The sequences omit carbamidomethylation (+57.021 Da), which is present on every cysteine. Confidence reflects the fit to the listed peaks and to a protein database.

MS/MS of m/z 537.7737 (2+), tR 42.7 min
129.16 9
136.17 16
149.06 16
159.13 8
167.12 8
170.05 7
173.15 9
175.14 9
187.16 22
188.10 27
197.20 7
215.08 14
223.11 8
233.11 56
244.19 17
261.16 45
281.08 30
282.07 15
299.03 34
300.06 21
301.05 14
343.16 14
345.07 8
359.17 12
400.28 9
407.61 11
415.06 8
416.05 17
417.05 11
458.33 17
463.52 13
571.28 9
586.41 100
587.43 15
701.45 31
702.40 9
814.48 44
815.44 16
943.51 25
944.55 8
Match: MELDWRPK (confident)
PTMs: none | Chemical formula: C48H75N13O13S | Calculated mass: 1073.5328 Da | Mass error: +0.0 ppm | Backbone bonds with an ion: 6 of 7 | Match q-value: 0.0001 | Order not shown by the fragments: P7-K8
Assignments: 586.41 y4, 233.11 a2, 261.16 b2, 814.48 y6, 701.45 y5, 943.51 y7, 244.19 y2, 815.44 y6 13C, 587.43 y4 13C, 129.16 y1-18, 400.28 y3, 702.40 y5 13C, 944.55 y7 13C, 159.13 imm(W)

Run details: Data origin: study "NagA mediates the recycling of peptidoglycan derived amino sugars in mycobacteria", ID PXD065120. Sample from Mycolicibacterium smegmatis. Recorded for this sample: material: whole cells; medium: Middlebrook 7H9; time: mid-exponential phase (OD600 0.8); genotype: wild type. Cleaved with trypsin. Spectra were acquired on Orbitrap Fusion. Fragment tolerance: 0.5 m/z.